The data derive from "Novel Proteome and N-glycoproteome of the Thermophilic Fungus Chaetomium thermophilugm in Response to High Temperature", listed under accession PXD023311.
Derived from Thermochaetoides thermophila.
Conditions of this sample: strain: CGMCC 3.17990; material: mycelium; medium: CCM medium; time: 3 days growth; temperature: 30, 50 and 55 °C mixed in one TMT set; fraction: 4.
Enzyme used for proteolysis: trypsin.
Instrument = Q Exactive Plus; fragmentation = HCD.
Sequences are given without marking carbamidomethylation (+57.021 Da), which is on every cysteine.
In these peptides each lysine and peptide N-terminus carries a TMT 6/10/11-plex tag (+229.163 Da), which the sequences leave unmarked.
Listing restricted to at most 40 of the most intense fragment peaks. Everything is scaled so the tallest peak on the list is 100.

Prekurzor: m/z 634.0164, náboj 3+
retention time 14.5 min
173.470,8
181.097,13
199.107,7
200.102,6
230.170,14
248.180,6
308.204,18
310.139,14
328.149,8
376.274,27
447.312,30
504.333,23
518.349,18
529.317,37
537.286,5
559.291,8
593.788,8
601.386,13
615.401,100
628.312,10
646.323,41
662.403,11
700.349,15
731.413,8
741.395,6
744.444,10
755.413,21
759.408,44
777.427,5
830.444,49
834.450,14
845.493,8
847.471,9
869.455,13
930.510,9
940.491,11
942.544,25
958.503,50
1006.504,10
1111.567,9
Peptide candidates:
1. AEESIAQPTEPAAK | confident
Explained intensity: 72% | Order taken from the database: A1-E3
Ions assigned:
173.470,8 (n/a)
181.097,13 (internal-PT-H2O)
199.107,7 (internal-PT)
200.102,6 (internal-AQ)
230.170,14 (cleaved tag)
248.180,6 (n/a)
308.204,18 (y4++)
310.139,14 (internal-PTE-H2O)
328.149,8 (internal-PTE)
376.274,27 (y1)
447.312,30 (y2)
504.333,23 (n/a)
518.349,18 (y3)
529.317,37 (n/a)
537.286,5 (n/a)
559.291,8 (b3)
593.788,8 (n/a)
601.386,13 (n/a)
615.401,100 (y4)
628.312,10 (b4-H2O)
646.323,41 (b4)
662.403,11 (n/a)
700.349,15 (n/a)
731.413,8 (a5)
741.395,6 (b5-H2O)
744.444,10 (y5)
755.413,21 (n/a)
759.408,44 (b5)
777.427,5 (n/a)
830.444,49 (b6)
834.450,14 (n/a)
845.493,8 (y6)
847.471,9 (n/a)
869.455,13 (n/a)
930.510,9 (a7)
940.491,11 (b7-H2O)
942.544,25 (y7)
958.503,50 (b7)
1006.504,10 (n/a)
1111.567,9 (n/a)
Probably co-isolated: LADPENAQGDGTGAK, 3+, precursor 634.67. Ions: y3 504.33, b3 529.32, y5 662.40, b5 755.41, y6 777.43, y7 834.45, b6 869.46